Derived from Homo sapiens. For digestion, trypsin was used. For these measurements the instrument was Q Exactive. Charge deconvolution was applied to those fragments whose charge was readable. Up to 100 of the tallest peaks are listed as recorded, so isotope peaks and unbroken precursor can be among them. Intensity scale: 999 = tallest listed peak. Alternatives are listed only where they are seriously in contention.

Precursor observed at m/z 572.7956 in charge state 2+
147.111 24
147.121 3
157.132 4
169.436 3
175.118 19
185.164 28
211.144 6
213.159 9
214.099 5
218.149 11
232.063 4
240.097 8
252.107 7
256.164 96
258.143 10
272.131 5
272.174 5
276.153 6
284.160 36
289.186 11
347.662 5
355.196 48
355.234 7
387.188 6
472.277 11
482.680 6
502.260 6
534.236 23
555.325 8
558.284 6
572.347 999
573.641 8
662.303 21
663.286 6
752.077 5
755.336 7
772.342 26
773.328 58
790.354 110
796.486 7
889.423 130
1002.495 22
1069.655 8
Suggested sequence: AALVQQEEEK
Estimated probability: 99%
Elemental formula: C48H81N13O19
Cleavages seen: 7 of 9
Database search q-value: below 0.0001
Specificity: one end was not made by the enzyme
Residues whose order the peaks leave open: none
Explained peaks: 147.111 = y1, 185.164 = LV-CO internal, 213.159 = LV internal, 256.164 = b3, 258.143 = y2-H2O, 276.153 = y2, 355.234 = b4, 387.188 = y3-H2O, 534.236 = y4, 662.303 = y5, 772.342 = y6-H2O, 773.328 = y6-NH3, 790.354 = y6, 889.423 = y7, 1002.495 = y8